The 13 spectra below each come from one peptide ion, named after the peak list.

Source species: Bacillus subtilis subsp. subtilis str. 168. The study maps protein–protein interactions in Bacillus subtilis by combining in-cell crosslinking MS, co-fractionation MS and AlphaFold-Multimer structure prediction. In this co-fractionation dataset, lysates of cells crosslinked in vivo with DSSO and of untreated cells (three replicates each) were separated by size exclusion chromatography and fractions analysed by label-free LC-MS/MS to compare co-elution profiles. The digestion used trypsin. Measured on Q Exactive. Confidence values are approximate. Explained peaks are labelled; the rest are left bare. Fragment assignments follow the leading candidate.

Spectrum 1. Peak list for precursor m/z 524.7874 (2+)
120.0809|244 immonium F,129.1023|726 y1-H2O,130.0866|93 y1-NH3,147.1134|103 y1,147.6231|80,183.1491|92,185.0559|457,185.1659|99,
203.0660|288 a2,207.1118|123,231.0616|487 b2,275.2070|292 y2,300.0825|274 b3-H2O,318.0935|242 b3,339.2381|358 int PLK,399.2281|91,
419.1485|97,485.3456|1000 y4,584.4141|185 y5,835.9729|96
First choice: DDSFVPLKK (prob. 99%)
Mass error: +0.2 ppm; Bond coverage: 6 of 8; Precursor neutral mass: 1047.560 Da

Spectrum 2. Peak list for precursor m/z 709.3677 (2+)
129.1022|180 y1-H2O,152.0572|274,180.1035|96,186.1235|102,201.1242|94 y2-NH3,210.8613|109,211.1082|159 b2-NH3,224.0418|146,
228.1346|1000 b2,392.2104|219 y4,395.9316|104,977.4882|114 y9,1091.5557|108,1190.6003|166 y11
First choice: INVNTENQISSAK (prob. 90%)
Mass error: -0.0 ppm; Bond coverage: 3 of 12; Precursor neutral mass: 1416.721 Da

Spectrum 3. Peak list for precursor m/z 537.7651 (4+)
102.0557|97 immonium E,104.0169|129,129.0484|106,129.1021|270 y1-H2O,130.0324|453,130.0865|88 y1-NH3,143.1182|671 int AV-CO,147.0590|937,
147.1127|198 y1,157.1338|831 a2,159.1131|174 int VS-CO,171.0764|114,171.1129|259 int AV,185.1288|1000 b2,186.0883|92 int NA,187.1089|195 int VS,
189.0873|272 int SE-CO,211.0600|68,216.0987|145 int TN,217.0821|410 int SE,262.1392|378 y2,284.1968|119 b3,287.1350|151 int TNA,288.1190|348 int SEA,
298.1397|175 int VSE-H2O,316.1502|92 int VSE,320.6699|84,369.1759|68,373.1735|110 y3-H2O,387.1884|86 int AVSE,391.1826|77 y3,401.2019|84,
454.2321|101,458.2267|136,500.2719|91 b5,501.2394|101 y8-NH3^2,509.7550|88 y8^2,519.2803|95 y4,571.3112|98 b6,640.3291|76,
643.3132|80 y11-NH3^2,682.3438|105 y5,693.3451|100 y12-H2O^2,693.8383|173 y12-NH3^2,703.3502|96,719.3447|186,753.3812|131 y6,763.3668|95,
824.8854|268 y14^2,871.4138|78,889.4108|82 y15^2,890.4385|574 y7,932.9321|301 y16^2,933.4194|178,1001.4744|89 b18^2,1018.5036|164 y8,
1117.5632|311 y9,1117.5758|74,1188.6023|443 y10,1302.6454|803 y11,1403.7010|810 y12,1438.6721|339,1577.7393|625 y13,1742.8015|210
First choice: IAVSEAC[+71.0371]TNAVQHAYKEDK (prob. 90%)
Precursor neutral mass: 2147.031 Da

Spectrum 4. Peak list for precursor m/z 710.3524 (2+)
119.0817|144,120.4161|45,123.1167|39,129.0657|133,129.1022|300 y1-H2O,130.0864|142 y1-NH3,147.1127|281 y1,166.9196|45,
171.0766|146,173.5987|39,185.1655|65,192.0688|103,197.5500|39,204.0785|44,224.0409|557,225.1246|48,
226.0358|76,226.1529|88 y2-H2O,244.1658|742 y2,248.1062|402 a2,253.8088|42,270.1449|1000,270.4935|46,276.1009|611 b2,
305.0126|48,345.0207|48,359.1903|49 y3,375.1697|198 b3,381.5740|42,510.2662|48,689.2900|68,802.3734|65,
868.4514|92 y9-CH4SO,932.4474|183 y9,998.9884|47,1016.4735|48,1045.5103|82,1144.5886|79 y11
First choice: TC[+71.0371]VIGNGM[+15.9949]VVDPK (prob. 90%)
Precursor neutral mass: 1418.690 Da

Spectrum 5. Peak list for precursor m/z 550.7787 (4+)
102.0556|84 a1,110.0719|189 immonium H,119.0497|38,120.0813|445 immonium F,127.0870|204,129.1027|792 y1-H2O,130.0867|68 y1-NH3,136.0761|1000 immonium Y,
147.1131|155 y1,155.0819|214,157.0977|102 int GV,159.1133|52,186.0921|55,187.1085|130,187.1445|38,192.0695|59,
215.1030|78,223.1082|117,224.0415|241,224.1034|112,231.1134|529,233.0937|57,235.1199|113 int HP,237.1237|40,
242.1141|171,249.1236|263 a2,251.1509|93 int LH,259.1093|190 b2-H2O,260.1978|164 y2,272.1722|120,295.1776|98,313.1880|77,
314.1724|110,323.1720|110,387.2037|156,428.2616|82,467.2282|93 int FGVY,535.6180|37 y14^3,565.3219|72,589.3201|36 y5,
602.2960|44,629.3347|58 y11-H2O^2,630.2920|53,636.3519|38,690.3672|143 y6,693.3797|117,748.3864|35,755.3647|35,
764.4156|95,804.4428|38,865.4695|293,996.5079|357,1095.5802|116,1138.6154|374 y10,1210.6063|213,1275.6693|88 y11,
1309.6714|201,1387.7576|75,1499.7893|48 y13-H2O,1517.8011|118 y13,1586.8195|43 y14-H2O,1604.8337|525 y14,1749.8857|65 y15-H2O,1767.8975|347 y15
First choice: EFGVYSELHPHTLTAEEIK (prob. 99%)
Mass error: +0.4 ppm; Bond coverage: 9 of 18; Precursor neutral mass: 2199.086 Da

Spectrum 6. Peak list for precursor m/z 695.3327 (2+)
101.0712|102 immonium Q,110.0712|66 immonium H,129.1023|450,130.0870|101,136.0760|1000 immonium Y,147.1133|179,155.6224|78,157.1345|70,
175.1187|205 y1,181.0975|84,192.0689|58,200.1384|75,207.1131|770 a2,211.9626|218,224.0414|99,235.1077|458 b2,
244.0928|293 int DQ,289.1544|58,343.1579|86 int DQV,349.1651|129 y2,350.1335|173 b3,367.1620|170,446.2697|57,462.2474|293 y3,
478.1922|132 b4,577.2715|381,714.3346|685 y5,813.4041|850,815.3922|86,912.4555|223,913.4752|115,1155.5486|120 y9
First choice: AYDQVVHDIC[+71.0371]R (prob. 90%)
Precursor neutral mass: 1388.651 Da

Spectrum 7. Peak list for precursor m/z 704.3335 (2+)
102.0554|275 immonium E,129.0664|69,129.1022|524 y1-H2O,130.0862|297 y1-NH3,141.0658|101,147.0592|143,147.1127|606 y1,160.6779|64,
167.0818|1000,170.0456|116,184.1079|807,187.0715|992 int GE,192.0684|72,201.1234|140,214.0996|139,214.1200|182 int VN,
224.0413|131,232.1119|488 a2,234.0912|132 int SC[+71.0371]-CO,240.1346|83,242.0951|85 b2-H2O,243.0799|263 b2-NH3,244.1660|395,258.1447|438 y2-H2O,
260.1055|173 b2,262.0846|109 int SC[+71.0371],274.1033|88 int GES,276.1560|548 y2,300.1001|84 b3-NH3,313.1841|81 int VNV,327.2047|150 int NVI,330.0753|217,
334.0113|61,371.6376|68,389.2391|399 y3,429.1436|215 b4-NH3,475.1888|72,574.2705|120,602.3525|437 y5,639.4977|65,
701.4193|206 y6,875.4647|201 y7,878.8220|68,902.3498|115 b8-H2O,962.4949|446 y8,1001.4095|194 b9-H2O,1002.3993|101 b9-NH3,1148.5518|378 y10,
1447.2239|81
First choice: QMGESC[+71.0371]VNVIEK (prob. 90%)
Precursor neutral mass: 1406.652 Da

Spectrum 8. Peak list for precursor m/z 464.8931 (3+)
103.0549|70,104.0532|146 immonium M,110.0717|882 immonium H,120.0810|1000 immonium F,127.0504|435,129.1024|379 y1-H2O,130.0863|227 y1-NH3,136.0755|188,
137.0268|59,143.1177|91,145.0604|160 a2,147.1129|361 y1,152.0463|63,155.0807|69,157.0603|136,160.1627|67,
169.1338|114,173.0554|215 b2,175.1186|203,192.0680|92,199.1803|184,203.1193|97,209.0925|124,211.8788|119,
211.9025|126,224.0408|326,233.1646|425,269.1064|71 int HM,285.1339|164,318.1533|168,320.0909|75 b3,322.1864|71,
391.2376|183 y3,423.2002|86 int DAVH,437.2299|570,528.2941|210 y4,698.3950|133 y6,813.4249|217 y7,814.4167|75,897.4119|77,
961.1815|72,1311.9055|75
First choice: GDM[Oxidation]FIDAVHMLK (prob. 99%)
Mass error: -0.2 ppm; Bond coverage: 7 of 11; Precursor neutral mass: 1391.657 Da

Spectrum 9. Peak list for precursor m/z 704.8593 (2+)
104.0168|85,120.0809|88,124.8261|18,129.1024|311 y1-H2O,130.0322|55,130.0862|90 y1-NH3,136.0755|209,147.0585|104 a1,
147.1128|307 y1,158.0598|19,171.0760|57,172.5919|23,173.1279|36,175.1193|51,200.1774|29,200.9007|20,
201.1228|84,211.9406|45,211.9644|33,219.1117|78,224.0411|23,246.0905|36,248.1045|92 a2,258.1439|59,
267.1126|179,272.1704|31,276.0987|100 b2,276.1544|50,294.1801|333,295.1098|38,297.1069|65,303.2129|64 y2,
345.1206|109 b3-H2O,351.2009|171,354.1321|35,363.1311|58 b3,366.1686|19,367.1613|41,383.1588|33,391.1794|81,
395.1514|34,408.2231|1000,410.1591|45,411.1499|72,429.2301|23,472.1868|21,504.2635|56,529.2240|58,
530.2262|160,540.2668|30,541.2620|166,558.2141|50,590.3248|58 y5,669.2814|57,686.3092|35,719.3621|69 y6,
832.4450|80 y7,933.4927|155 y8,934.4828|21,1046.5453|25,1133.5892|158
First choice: C[+71.0371]TSLTLETADRK (prob. 90%)
Precursor neutral mass: 1407.704 Da

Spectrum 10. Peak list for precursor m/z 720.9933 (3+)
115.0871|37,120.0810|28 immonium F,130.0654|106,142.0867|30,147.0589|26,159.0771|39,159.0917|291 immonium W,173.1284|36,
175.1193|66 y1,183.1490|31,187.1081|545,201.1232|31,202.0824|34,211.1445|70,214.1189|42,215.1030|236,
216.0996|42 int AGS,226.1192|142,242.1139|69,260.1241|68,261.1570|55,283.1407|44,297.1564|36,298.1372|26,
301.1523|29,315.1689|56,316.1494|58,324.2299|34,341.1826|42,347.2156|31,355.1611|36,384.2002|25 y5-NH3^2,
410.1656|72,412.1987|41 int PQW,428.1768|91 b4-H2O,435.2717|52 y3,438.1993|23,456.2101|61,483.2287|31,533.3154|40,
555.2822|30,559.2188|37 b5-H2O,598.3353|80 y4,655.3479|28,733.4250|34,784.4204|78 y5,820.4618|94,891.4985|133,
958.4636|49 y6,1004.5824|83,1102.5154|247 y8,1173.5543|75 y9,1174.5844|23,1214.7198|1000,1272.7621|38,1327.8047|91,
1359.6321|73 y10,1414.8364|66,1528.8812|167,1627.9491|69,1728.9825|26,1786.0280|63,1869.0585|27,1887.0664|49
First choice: ETNTMPQWAGSC[+71.0371]WYFLR (prob. 90%)
Precursor neutral mass: 2159.958 Da

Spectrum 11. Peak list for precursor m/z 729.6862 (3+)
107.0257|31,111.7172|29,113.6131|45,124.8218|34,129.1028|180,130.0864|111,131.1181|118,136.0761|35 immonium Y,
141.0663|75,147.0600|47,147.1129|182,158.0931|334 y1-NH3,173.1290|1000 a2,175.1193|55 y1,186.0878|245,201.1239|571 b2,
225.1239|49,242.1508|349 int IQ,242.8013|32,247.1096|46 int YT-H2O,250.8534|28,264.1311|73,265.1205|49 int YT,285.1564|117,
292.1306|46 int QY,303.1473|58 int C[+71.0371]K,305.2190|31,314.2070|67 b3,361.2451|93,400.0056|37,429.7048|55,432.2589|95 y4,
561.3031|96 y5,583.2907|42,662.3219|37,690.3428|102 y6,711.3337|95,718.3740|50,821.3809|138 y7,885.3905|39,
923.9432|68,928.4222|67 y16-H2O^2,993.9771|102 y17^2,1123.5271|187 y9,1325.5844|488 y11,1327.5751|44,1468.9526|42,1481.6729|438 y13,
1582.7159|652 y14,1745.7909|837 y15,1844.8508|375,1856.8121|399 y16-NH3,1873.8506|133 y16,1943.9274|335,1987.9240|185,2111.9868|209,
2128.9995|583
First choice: SIIQYTGVSDC[+71.0371]KMEEGSLR (prob. 90%)
Precursor neutral mass: 2186.037 Da

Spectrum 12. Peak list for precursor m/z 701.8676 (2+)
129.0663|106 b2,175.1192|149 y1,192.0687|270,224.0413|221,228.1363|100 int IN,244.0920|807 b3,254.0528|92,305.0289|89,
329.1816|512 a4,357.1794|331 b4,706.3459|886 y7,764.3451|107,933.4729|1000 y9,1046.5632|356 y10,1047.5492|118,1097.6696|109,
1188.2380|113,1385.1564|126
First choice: AGDIINISSTAGQR (prob. 90%)
Mass error: -0.4 ppm; Bond coverage: 6 of 13; Precursor neutral mass: 1401.721 Da

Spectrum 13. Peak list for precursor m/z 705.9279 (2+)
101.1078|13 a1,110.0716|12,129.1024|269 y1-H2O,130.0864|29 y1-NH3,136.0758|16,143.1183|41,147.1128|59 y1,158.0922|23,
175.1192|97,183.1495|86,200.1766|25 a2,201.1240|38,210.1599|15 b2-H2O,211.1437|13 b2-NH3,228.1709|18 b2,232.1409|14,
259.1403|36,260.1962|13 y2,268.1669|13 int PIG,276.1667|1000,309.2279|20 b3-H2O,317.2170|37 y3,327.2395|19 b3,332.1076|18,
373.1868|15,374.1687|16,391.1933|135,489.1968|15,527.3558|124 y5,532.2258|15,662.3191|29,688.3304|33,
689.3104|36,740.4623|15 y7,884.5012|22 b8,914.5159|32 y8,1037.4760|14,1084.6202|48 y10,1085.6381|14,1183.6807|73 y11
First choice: KVVGLC[+71.0371]NVPIGIK (prob. 90%)
Precursor neutral mass: 1409.841 Da